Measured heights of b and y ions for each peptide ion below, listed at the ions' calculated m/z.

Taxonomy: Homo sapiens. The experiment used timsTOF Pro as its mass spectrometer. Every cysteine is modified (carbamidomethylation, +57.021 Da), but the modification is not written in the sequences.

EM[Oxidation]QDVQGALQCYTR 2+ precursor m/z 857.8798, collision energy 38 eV
  276.167 ... 52 y2
  277.085 ... 17 b2
  405.144 ... 45 b3
  439.230 ... 95 y3
  520.171 ... 31 b4
  599.261 ... 58 y4
  619.239 ... 100 b5
  727.319 ... 60 y5
  747.298 ... 8 b6
  804.319 ... 46 b7
  840.403 ... 81 y6
  875.356 ... 30 b8
  911.440 ... 48 y7
  968.462 ... 63 y8
  988.440 ... 21 b9
  1096.520 ... 39 y9
  1116.499 ... 34 b10
  1195.589 ... 8 y10
  1310.616 ... 18 y11

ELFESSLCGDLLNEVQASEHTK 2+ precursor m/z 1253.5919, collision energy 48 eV
  385.219 ... 100 y3
  514.262 ... 46 y4
  519.245 ... 48 b4
  601.294 ... 34 y5
  672.331 ... 97 y6
  800.390 ... 85 y7
  806.393 ... 43 b7
  899.458 ... 76 y8
  966.424 ... 73 b8
  1023.445 ... 16 b9
  1138.472 ... 46 b10
  1255.628 ... 61 y11
  1364.640 ... 81 b12
  1540.760 ... 42 y14

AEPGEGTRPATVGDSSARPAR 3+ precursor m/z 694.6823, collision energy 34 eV
  343.209 ... 34 y3
  372.709 ... 39 y7++
  458.733 ... 29 y9++
  508.268 ... 31 y10++
  541.225 ... 35 b6
  558.791 ... 34 y11++
  642.836 ... 35 y13++
  657.379 ... 28 y6
  713.334 ... 39 b15++
  744.411 ... 14 y7
  798.374 ... 17 b8
  799.922 ... 30 y16++
  864.443 ... 47 y17++
  892.954 ... 44 y18++
  941.480 ... 100 y19++
  954.464 ... 21 b20++
  1338.628 ... 37 b14

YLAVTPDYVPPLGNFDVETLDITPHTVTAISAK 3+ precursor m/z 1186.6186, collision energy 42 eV
  277.155 ... 34 b2
  348.192 ... 85 b3
  418.266 ... 52 y4
  447.260 ... 86 b4
  548.308 ... 100 b5
  563.317 ... 65 y11++
  590.351 ... 20 y6
  645.361 ... 23 b6
  689.419 ... 17 y7
  760.388 ... 29 b7
  790.467 ... 48 y8
  898.494 ... 55 y17++
  923.451 ... 46 b8
  1022.519 ... 61 b9
  1024.579 ... 19 y10
  1029.541 ... 32 y19++
  1125.626 ... 51 y11
  1220.142 ... 45 y23++
  1238.710 ... 26 y12
  1268.668 ... 84 y24++
  1318.203 ... 34 y25++
  1384.695 ... 24 b25++
  1505.774 ... 36 y28++
  1556.298 ... 72 y29++

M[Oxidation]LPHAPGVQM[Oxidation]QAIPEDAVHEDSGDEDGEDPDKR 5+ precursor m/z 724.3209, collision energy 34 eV
  303.214 ... 39 y2
  315.664 ... 66 y5++
  360.679 ... 63 b7++
  408.696 ... 55 y7++
  410.213 ... 50 b8++
  418.241 ... 34 y3
  466.209 ... 78 y8++
  474.242 ... 79 b9++
  515.294 ... 95 y4
  547.760 ... 100 b10++
  566.276 ... 54 b5
  588.244 ... 35 y10++
  630.321 ... 42 y5
  647.308 ... 53 b12++
  660.271 ... 93 y12++
  717.784 ... 11 y13++
  720.350 ... 94 b7
  759.363 ... 49 y6
  816.385 ... 74 y7
  819.418 ... 59 b8
  850.835 ... 94 y15++
  900.369 ... 66 y16++
  931.412 ... 31 y8
  947.477 ... 25 b9
  993.401 ... 54 y18++
  1057.923 ... 50 y19++
  1060.454 ... 34 y9
  1094.512 ... 41 b10
  1106.449 ... 35 y20++
  1162.991 ... 69 y21++
  1198.510 ... 38 y22++
  1563.604 ... 35 y14

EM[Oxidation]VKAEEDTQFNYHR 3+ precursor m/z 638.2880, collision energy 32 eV
  277.085 ... 21 b2
  312.178 ... 40 y2
  376.154 ... 25 b3
  589.284 ... 28 y4
  605.268 ... 35 y9++
  736.353 ... 30 y5
  769.355 ... 39 y12++
  818.889 ... 100 y13++

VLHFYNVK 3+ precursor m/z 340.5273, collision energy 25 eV
  246.181 ... 36 y2
  350.219 ... 100 b3
  360.224 ... 29 y3
  404.211 ... 66 y6++
  523.287 ... 37 y4
  670.356 ... 34 y5

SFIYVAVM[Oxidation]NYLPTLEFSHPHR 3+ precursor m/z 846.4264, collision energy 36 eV
  235.108 ... 100 b2
  312.178 ... 30 y2
  317.164 ... 25 y5++
  348.192 ... 98 b3
  409.231 ... 68 y3
  511.255 ... 56 b4
  511.762 ... 38 y8++
  546.290 ... 62 y4
  610.324 ... 49 b5
  610.812 ... 73 y10++
  633.322 ... 11 y5
  667.354 ... 42 y11++
  681.361 ... 46 b6
  748.886 ... 20 y12++
  780.390 ... 31 y6
  780.429 ... 21 b7
  805.907 ... 18 y13++
  879.425 ... 33 y14++
  909.433 ... 25 y7
  927.464 ... 13 b8
  928.959 ... 37 y15++
  964.478 ... 97 y16++
  1014.012 ... 43 y17++
  1022.517 ... 7 y8
  1041.507 ... 24 b9
  1095.544 ... 41 y18++
  1113.551 ... 20 b19++
  1152.086 ... 26 y19++
  1204.571 ... 27 b10
  1220.617 ... 31 y10
  1333.701 ... 19 y11
  1515.755 ... 17 b13